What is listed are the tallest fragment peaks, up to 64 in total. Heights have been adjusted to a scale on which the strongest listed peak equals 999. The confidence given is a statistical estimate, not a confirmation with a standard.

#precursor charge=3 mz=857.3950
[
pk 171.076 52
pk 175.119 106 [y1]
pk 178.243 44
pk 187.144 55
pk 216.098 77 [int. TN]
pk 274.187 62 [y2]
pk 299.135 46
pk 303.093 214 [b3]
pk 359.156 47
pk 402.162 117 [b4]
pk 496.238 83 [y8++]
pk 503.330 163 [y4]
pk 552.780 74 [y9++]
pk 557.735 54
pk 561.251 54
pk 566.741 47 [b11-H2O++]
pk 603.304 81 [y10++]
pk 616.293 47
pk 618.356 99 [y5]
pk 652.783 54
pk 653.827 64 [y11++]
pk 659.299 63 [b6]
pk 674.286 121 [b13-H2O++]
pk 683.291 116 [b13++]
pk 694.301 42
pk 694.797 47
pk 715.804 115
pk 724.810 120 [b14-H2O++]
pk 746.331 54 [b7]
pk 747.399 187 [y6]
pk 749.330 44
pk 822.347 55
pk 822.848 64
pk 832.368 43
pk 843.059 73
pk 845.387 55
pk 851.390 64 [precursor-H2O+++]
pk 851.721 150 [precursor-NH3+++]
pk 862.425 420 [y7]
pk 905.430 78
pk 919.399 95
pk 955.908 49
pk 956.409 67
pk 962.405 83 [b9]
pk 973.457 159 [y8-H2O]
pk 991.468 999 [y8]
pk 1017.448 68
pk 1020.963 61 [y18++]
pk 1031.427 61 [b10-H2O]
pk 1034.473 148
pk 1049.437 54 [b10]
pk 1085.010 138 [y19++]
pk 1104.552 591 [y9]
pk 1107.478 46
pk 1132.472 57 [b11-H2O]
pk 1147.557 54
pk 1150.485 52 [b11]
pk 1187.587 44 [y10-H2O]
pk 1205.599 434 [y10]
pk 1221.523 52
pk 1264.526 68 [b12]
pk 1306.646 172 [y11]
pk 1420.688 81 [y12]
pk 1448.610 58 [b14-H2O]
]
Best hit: (+43.01)-SDGVKESSESTNTTIEDEDTKVR, strong
PTMs: carbamylation on the N-terminus | Chemical formula: C101H168N30O48 | Theoretical neutral mass: 2569.1627 Da | Mass error: +0.2 ppm | From protein: Calcium/calmodulin-dependent protein kinase type II subunit alpha (CAMK2A, Q9UQM7) | Position in protein: 324-346 | Organism: Homo sapiens | Neutral mass: 2569.163 Da | Order not fixed by the main ion series: S1-G3, S8-E9, T20-K21

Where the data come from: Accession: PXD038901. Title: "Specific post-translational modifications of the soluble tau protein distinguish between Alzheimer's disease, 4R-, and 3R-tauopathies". The material is from Homo sapiens. Sample details: material: post mortem brain cortex. Peptides were produced with trypsin as the protease. Acquisition: HCD on Orbitrap Fusion Lumos.